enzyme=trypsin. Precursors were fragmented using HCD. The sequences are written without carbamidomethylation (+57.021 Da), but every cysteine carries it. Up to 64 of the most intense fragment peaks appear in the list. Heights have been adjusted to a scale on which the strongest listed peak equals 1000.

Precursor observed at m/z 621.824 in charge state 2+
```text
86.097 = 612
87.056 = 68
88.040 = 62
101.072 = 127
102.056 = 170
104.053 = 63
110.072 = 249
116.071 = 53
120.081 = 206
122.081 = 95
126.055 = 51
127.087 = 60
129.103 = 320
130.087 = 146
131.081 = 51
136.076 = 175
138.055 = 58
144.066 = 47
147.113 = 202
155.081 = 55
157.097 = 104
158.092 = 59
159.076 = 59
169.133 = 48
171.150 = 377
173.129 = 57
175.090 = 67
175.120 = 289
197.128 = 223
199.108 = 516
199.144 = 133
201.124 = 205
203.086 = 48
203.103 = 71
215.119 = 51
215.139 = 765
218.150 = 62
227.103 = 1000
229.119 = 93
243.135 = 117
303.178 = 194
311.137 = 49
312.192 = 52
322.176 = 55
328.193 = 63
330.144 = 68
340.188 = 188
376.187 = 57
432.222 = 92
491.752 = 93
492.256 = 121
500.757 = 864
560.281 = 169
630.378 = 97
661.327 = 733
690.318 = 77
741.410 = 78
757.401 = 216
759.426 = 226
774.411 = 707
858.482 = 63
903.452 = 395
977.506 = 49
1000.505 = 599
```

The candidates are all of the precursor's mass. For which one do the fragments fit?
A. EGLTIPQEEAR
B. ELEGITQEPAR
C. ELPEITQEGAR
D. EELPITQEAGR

ELPEITQEGAR, option C.

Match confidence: 99%
Explained peaks: [(175.120, "y1 +R"), (303.178, "y3 +GA"), (432.222, "y4 +E"), (560.281, "y5 +Q"), (661.327, "y6 +T"), (774.411, "y7 +I"), (903.452, "y8 +E"), (1000.505, "y9 +P"), (500.757, "y9^2+"), (243.135, "b2 +EL"), (340.188, "b3 +P"), (158.092, "y1-17"), (491.752, "y9-18^2+"), (322.176, "b3-18"), (102.056, "a1"), (215.139, "a2"), (312.192, "a3"), (199.108, "PE-28 internal"), (227.103, "PE internal"), (86.097, "L/I immonium"), (101.072, "Q immonium")]